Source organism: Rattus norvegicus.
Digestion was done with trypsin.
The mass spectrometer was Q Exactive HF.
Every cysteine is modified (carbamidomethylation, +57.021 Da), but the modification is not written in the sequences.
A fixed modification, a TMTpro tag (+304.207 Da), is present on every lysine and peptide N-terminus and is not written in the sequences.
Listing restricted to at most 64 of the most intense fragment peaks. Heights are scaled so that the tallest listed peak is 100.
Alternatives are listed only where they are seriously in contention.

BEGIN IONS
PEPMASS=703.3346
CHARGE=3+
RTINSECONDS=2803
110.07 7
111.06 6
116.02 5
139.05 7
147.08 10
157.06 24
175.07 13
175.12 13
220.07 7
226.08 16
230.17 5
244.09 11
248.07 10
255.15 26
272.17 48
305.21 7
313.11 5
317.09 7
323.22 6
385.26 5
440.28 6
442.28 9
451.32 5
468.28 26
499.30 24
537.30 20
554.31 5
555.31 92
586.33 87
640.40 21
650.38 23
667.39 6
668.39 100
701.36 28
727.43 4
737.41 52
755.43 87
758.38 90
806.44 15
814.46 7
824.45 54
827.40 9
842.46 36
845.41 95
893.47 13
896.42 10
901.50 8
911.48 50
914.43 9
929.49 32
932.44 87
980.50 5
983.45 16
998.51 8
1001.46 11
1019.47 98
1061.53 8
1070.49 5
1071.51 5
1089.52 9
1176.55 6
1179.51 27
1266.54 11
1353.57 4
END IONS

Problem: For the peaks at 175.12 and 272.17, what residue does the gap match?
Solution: Spacing 97.05 -> proline (P), residue mass 97.05.

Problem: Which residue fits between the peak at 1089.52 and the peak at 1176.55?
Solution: That is a gap of 87.03, so it matches serine (S) (residue mass 87.03).

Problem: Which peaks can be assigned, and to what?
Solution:
m/z 668.39: b3
m/z 1019.47: y11
m/z 845.41: y9
m/z 555.31: b2
m/z 758.38: y8
m/z 755.43: b4
m/z 586.33: y6
m/z 932.44: y10
m/z 824.45: b5-H2O
m/z 737.41: b4-H2O
m/z 911.48: b6-H2O
m/z 272.17: y2
m/z 842.46: b5
m/z 929.49: b6
m/z 701.36: y7
m/z 1179.51: y12
m/z 255.15: y2-NH3
m/z 468.28: b1
m/z 499.30: y5
m/z 157.06: int(SS-H2O)
m/z 650.38: b3-H2O
m/z 640.40: a3
m/z 537.30: b2-H2O
m/z 175.07: int(SS)
m/z 175.12: y1
m/z 1001.46: y11-H2O
m/z 1266.54: y13
m/z 248.07: int(SC)
m/z 147.08: int(SS-CO)
m/z 1089.52: b7
m/z 827.40: y9-H2O
m/z 914.43: y10-H2O
m/z 442.28: y4
m/z 901.50: a6
m/z 1061.53: a7
m/z 220.07: int(SC-CO)
m/z 814.46: a5
m/z 305.21: intact tag
m/z 440.28: a1
m/z 1176.55: b8
m/z 385.26: y3
m/z 1071.51: b7-H2O
m/z 1353.57: y14
m/z 727.43: a4

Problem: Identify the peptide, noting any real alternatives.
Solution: YSISSSCSSSGDSGGLPR (firm, 99%)

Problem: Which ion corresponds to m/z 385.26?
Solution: m/z 385.26, ion y3, the last 3 residues (LPR), charge 1+.